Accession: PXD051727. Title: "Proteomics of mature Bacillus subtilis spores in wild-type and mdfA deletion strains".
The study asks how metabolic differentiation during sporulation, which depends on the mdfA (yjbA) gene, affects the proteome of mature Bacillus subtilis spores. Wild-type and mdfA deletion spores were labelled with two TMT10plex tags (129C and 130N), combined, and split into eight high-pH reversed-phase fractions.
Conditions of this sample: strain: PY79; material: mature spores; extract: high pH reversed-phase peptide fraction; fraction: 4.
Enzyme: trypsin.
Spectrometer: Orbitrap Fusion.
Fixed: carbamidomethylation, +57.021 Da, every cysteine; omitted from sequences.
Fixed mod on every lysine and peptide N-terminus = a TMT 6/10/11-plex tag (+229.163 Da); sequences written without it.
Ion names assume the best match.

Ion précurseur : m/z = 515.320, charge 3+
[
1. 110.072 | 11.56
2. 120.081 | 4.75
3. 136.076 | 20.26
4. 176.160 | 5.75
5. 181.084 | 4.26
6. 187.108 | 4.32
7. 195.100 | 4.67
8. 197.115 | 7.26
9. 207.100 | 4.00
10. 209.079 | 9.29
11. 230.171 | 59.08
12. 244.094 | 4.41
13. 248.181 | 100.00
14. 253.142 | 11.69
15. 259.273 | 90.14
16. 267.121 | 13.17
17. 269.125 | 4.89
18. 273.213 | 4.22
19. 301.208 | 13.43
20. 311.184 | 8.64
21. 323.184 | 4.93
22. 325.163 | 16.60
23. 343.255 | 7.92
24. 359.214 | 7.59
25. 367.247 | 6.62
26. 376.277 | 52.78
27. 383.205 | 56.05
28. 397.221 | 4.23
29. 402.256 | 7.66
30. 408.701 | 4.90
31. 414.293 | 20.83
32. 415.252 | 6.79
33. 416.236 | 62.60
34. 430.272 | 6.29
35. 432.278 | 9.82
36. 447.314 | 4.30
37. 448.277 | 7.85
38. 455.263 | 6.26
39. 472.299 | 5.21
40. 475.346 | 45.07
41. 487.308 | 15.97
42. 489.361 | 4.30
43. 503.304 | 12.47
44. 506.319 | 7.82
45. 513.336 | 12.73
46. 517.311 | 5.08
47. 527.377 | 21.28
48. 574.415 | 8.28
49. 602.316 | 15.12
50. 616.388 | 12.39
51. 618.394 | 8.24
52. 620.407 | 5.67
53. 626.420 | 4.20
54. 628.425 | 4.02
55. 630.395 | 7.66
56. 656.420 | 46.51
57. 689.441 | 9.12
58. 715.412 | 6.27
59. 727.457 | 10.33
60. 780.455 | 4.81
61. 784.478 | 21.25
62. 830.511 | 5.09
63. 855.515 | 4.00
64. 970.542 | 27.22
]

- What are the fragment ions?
  376.277 y1+ +K | 475.346 y2+ +V | 574.415 y3+ +V | 689.441 y4+ +D | 415.252 y10+++ | 301.208 b1+ +A | 414.293 b2+ +L | 527.377 b3+ +I | 656.420 b4+ +E | 727.457 b5+ +A | 784.478 b6+ +G | 855.515 b7+ +A | 970.542 b8+ +D | 273.213 a1+ | 628.425 a4+ | 244.094 int GAD | 230.171 whole tag

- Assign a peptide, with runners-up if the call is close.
  1) ALIEAGADVVK | 0.99